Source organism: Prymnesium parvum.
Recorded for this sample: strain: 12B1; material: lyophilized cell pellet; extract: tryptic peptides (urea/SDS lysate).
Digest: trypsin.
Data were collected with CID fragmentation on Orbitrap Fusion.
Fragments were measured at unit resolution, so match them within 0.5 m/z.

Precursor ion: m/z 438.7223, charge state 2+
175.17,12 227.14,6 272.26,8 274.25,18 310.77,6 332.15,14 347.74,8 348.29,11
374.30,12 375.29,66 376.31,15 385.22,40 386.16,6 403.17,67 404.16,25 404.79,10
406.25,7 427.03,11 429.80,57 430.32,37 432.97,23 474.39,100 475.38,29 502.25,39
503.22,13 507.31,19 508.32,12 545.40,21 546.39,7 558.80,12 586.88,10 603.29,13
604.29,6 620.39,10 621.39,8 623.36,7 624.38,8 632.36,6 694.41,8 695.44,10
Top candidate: [Acetyl]-SDSAVTVR
Estimated probability: 99%
Competing matches: none found
Modifications: acetylation on the N-terminus
Precursor mass error: -5.5 ppm
Intensity explained: 72%
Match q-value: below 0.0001
Peaks accounted for:
175.17,12 [y(1)+] 227.14,6 [b(2)-H2O+] 272.26,8 [?] 274.25,18 [y(2)+] 310.77,6 [?] 332.15,14 [b(3)+] 347.74,8 [?] 348.29,11 [?]
374.30,12 [y(7)++] 375.29,66 [y(3)+] 376.31,15 [y(3)+ iso1] 385.22,40 [b(4)-H2O+] 386.16,6 [b(4)-H2O+ iso1] 403.17,67 [b(4)+] 404.16,25 [b(4)+ iso1] 404.79,10 [?]
406.25,7 [?] 427.03,11 [?] 429.80,57 [p-H2O++] 430.32,37 [?] 432.97,23 [?] 474.39,100 [y(4)+] 475.38,29 [y(4)+ iso1] 502.25,39 [b(5)+]
503.22,13 [b(5)+ iso1] 507.31,19 [?] 508.32,12 [?] 545.40,21 [y(5)+] 546.39,7 [y(5)+ iso1] 558.80,12 [?] 586.88,10 [?] 603.29,13 [b(6)+]
604.29,6 [b(6)+ iso1] 620.39,10 [?] 621.39,8 [?] 623.36,7 [?] 624.38,8 [?] 632.36,6 [y(6)+] 694.41,8 [?] 695.44,10 [?]